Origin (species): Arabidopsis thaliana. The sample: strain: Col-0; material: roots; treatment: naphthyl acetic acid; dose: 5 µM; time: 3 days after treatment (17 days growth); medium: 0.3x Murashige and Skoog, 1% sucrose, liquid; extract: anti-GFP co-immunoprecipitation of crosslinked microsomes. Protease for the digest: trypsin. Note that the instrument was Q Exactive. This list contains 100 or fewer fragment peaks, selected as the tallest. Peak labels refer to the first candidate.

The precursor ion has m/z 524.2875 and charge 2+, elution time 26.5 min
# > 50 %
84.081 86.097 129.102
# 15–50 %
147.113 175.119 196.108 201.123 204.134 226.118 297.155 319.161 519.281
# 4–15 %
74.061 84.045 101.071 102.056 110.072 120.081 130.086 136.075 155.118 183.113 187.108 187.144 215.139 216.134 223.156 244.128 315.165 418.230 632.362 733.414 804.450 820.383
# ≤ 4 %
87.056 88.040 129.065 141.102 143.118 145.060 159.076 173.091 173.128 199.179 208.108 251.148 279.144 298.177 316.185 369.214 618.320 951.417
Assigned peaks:
147.113 → y_1
319.161 → y_2
418.230 → y_3
519.281 → y_4
632.362 → y_5
733.414 → y_6
804.450 → y_7
244.128 → b_2
315.165 → b_3
129.102 → y_1-H2O
130.086 → y_1-NH3
226.118 → b_2-H2O
297.155 → b_3-H2O
88.040 → a_1
216.134 → a_2
298.177 → int TLT-H2O
316.185 → int TLT
74.061 → imm(T)
84.081 → imm(K-NH3)
86.097 → imm(L/I)
Interpretation: DKATLTVD(+57.02)K - fair, 75%